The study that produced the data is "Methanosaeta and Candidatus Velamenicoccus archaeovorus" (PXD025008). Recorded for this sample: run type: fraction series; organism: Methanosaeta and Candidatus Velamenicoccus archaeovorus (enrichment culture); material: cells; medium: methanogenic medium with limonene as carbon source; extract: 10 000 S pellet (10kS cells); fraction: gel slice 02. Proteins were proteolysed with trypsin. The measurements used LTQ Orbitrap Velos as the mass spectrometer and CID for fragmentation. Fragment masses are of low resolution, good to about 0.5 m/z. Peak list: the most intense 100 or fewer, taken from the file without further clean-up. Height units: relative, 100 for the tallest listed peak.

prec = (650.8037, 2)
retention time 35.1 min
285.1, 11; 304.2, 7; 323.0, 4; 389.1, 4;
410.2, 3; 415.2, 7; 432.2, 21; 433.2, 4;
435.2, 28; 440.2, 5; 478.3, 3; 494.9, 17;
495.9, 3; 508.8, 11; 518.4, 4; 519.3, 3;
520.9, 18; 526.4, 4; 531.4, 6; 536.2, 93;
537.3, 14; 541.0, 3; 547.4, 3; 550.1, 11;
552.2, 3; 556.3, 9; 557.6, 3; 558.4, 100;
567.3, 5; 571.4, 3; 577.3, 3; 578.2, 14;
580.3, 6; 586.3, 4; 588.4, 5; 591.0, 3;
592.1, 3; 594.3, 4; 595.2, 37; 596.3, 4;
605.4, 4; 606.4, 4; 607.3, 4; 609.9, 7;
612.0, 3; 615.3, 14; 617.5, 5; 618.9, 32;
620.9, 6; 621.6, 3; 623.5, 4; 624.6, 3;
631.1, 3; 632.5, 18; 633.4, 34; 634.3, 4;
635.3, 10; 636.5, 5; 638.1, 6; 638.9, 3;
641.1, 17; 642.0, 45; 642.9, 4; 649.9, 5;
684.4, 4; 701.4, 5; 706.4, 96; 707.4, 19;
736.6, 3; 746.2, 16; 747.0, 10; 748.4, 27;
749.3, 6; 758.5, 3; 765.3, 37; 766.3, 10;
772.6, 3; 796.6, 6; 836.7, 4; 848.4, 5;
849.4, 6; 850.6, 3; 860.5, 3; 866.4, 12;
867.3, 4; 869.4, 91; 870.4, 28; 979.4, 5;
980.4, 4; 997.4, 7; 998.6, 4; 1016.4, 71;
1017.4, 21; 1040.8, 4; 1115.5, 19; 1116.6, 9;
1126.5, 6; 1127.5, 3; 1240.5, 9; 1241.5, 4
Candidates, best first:
* ANVM[Oxidation]YGITMER [0.99]
Mods: oxidation on M4
Explained intensity: 70%
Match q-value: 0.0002
Measured neutral mass: 1299.593 Da
Peak identities:
m/z 304.2: y(2)
m/z 435.2: y(3)
m/z 536.2: y(4)
m/z 706.4: y(6)
m/z 869.4: y(7)
m/z 1016.4: y(8)
m/z 508.8: y(8)++
m/z 1115.5: y(9)
m/z 558.4: y(9)++
m/z 615.3: y(10)++
m/z 285.1: b(3)
m/z 432.2: b(4)
m/z 595.2: b(5)
m/z 765.3: b(7)
m/z 866.4: b(8)
m/z 997.4: b(9)
m/z 1126.5: b(10)
m/z 415.2: b(4)-NH3
m/z 577.3: b(5)-H2O
m/z 578.2: b(5)-NH3
m/z 635.3: b(6)-NH3
m/z 748.4: b(7)-NH3
m/z 848.4: b(8)-H2O
m/z 849.4: b(8)-NH3
m/z 979.4: b(9)-H2O
m/z 642.0: precursor-H2O++
m/z 433.2: b(4) isotope
m/z 537.3: y(4) isotope
m/z 596.3: b(5) isotope
m/z 636.5: b(6)-NH3 isotope
m/z 707.4: y(6) isotope
m/z 749.3: b(7)-NH3 isotope
m/z 766.3: b(7) isotope
m/z 850.6: b(8)-NH3 isotope
m/z 867.3: b(8) isotope
m/z 870.4: y(7) isotope
m/z 998.6: b(9) isotope
m/z 1017.4: y(8) isotope
m/z 1116.6: y(9) isotope
m/z 1127.5: b(10) isotope